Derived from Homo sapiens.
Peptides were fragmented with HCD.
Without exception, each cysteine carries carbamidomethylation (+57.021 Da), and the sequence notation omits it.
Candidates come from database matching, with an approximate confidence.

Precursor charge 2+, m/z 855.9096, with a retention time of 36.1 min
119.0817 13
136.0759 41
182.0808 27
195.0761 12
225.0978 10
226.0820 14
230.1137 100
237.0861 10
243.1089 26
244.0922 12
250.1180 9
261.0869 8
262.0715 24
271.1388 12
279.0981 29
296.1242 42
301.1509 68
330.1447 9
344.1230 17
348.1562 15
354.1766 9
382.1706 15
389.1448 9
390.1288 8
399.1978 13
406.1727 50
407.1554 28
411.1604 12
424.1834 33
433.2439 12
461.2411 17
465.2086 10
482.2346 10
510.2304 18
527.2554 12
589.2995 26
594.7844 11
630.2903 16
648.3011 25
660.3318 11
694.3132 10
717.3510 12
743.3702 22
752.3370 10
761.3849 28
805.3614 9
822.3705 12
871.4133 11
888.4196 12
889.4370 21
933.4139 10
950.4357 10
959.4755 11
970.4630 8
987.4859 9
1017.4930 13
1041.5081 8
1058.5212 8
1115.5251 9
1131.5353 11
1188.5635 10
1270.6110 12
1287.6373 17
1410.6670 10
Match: TQAPSYLQQNGVQNY (high, 99%)
Calculated mass: 1709.8009 Da
Precursor error: +2.2 ppm
Share of listed intensity explained: 68%
Backbone bonds with an ion: 11 of 14
Source protein: Cullin-5 (CUL5, Q93034)
Location: 216-230
Fragment ions: Imm-Y (136.0759) | y1 (182.0808) | b2 (230.1137) | int(QN) (243.1089) | int(NGV) (271.1388) | y2-NH3 (279.0981) | y2 (296.1242) | b3 (301.1509) | int(PSY-H2O) (330.1447) | int(PSY) (348.1562) | int(QNGV) (399.1978) | y3-H2O (406.1727) | y3-NH3 (407.1554) | y3 (424.1834) | int(PSYL) (461.2411) | int(PSYLQ) (589.2995) | b6-H2O (630.2903) | b6 (648.3011) | y6 (694.3132) | b7-H2O (743.3702) | b7 (761.3849) | y7-NH3 (805.3614) | y7 (822.3705) | b8 (889.4370) | y8-NH3 (933.4139) | y8 (950.4357) | b9 (1017.4930) | b10 (1131.5353) | b11 (1188.5635) | b12-NH3 (1270.6110) | b12 (1287.6373) | y12 (1410.6670)